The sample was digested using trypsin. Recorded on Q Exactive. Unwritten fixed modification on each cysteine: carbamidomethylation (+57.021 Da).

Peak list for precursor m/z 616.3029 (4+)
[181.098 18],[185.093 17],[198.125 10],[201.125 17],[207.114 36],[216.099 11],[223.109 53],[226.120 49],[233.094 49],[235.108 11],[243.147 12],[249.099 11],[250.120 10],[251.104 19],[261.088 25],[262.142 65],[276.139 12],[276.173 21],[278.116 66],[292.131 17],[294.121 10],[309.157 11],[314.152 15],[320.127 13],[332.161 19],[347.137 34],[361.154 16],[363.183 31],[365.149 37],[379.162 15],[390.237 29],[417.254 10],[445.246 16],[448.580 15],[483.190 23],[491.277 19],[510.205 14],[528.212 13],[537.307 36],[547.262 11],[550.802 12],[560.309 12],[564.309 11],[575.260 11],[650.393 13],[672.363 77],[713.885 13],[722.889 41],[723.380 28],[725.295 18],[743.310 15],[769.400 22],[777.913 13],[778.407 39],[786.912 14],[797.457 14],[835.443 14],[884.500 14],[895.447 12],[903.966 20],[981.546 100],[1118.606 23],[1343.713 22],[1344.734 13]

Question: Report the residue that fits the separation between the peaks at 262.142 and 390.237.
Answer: The observed gap, 128.095, agrees with the residue mass of lysine (K), 128.095.

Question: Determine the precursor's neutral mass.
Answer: Taking the proton mass 1.00728 off the m/z and then multiplying by 4 gives 2461.182 Da.

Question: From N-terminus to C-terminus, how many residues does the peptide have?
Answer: Residue count: 20.

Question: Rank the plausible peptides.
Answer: YNSYQSFQTPQHPSFLFKDK
Match confidence: 99%

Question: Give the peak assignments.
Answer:
y2: 262.142
y3: 390.237
y4: 537.307
y5: 650.393
y6: 797.457
y7: 884.500
y8: 981.546
y8++: 491.277
y9: 1118.606
y11: 1343.713
y11++: 672.363
y11+++: 448.580
y12++: 722.889
y13++: 786.912
y15++: 903.966
b2: 278.116
b3: 365.149
b4: 528.212
b6: 743.310
y9-H2O++: 550.802
y12-H2O++: 713.885
y13-H2O++: 777.913
y13-NH3++: 778.407
y15-NH3++: 895.447
b2-NH3: 261.088
b3-H2O: 347.137
b4-H2O: 510.205
b6-H2O: 725.295
a2: 250.120
internal PS: 185.093
internal PQ-CO: 198.125
internal SF-CO: 207.114
internal QS: 216.099
internal SY-CO: 223.109
internal PQ: 226.120
internal SY-H2O: 233.094
internal SF: 235.108
internal SY: 251.104
internal FQ: 276.139
internal FK: 276.173
internal YQ: 292.131
internal PSF-H2O: 314.152
internal PSF: 332.161
internal SYQ-H2O: 361.154
internal SYQ: 379.162
internal PSFL: 445.246
internal PQHPS: 547.262

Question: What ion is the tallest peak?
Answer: The ion at m/z 981.546 is y8, corresponding to the last 8 residues (PSFLFKDK), charge 1+.

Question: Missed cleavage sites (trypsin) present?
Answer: Number missed: 1, directly after K18.